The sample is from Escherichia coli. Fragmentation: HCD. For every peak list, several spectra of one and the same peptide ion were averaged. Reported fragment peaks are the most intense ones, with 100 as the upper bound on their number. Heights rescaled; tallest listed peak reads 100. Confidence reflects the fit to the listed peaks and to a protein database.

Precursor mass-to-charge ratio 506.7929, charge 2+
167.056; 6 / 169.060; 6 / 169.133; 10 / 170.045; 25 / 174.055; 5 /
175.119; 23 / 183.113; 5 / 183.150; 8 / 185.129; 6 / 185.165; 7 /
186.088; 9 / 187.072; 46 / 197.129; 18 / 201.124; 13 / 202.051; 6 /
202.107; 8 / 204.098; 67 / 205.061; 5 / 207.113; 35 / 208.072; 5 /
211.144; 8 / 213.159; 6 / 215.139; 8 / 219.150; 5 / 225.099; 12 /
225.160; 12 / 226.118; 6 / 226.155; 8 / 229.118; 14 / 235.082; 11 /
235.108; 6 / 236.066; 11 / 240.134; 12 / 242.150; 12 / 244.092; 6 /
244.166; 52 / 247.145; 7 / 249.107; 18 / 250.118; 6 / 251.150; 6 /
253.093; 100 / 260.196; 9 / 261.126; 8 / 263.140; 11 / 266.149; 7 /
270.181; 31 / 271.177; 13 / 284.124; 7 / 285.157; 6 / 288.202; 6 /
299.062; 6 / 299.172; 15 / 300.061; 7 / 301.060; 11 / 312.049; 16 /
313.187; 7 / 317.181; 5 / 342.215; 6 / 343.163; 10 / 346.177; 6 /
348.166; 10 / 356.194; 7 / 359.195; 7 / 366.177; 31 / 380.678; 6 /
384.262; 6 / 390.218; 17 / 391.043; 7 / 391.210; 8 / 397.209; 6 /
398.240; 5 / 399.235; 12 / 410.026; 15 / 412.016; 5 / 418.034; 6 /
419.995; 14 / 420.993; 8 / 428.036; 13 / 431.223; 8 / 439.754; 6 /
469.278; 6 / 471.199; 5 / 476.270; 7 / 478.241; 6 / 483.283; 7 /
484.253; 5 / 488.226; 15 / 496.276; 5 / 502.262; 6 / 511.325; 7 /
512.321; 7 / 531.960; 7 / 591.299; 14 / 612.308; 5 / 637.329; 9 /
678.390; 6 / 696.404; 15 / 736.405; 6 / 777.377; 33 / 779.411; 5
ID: VAVLGAAGGIGQ
Confidence: probable
PTMs: none | Elemental formula: C44H77N13O14 | Intensity explained: 19% | Backbone bonds with an ion: 5 of 11 | Source protein: Malate dehydrogenase (mdh, P61889) | Position in protein: 3-14 | Organism: Escherichia coli
Interpreted peaks: 186.088 = y2-18; 187.072 = y2-17; 204.098 = y2; 270.181 = b3; 299.172 = y3-18; 317.181 = y3; 356.194 = y4-18; 431.223 = y5; 502.262 = y6; 511.325 = b6; 678.390 = b9-18; 696.404 = b9